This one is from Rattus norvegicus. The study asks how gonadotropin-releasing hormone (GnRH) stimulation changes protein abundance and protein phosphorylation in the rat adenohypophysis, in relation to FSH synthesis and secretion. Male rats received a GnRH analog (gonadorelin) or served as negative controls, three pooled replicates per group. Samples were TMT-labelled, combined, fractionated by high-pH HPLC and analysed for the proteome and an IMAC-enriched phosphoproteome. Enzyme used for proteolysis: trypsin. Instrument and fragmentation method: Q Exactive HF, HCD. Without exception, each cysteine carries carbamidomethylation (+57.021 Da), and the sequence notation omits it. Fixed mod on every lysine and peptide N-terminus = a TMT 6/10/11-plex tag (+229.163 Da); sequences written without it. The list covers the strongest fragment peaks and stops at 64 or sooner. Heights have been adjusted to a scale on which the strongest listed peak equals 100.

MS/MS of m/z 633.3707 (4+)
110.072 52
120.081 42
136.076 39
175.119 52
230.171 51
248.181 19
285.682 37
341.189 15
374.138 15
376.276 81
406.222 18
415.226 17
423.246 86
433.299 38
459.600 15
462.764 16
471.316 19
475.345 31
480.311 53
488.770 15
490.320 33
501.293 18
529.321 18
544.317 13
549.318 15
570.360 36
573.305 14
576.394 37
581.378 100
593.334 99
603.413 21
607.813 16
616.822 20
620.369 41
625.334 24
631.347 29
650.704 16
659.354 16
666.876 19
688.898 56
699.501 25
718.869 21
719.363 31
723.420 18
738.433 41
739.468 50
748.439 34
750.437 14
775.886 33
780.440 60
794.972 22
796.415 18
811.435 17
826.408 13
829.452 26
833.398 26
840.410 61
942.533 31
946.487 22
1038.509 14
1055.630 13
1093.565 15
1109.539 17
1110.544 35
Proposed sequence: IQCPTLIVHGEKDPLVPR (0.99)
Modifications: only the fixed ones
Chemical formula: C108[13C]8H194N28[15N]2O30S
Backbone bonds with an ion: 9 of 17
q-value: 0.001
Source protein: Biphenyl hydrolase like (Bphl, F7FBS0)
Residues: 232-249
Protein's organism: Rattus norvegicus
Neutral mass: 2529.454 Da
Peptide ends: one end was not made by the enzyme
Order not fixed by the main ion series: I1-Q2, P4-T5, G10-D13, P14-P17
Labelled peaks: {"y_1": 175.119, "y_5": 581.378, "y_9++": 620.369, "y_10++": 688.898, "y_10+++": 459.600, "y_11++": 738.433, "y_12++": 794.972, "b_2": 471.316, "b_3": 631.347, "b_5": 829.452, "b_6": 942.533, "b_7": 1055.630, "b_13+++": 650.704, "b_5-H2O": 811.435, "imm(H)": 110.072, "tag ion": 230.171}